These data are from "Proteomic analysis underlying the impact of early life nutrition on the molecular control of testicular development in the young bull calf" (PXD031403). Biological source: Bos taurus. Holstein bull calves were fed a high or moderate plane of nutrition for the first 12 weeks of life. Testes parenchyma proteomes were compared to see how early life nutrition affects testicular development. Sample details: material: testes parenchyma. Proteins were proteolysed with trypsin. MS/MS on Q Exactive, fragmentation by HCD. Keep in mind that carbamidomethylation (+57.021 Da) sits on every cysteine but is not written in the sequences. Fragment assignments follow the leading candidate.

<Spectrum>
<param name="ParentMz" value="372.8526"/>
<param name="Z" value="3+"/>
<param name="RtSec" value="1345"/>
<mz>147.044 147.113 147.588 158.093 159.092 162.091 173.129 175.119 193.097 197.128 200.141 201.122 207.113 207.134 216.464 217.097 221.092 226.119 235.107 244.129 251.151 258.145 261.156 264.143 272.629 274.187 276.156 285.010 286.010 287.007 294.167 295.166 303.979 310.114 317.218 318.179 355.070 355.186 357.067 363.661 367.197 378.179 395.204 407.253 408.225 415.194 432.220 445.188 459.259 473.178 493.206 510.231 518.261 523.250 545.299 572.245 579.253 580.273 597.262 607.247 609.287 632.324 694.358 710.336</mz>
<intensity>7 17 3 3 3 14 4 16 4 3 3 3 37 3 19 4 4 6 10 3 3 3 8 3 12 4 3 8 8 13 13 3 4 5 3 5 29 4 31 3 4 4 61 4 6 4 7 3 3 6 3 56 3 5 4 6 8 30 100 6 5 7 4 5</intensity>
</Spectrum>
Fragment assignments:
- 147.113: y1+ +K
- 261.156: y2+ +N
- 318.179: y3+ +G
- 432.220: y4+ +N
- 545.299: y5+ +L
- 310.114: b3+ +GDH
- 473.178: b4+ +Y
- 572.245: b5+ +V
- 244.129: y2-NH3+
- 415.194: y4-NH3+
Peptide: GDHYVLNGNK
Conf.: 90%
Mods: none
Calculated mass: 1115.5360 Da
Mass error: -0.0 ppm
Share of listed intensity explained: 10%
Bonds covered: 7 of 9
From protein: Isovaleryl-CoA dehydrogenase, mitochondrial (IVD, Q3SZI8)
Position in protein: 187-196
Species: Bos taurus
Measured neutral mass: 1115.536 Da
Stretches of unproven order: G1-H3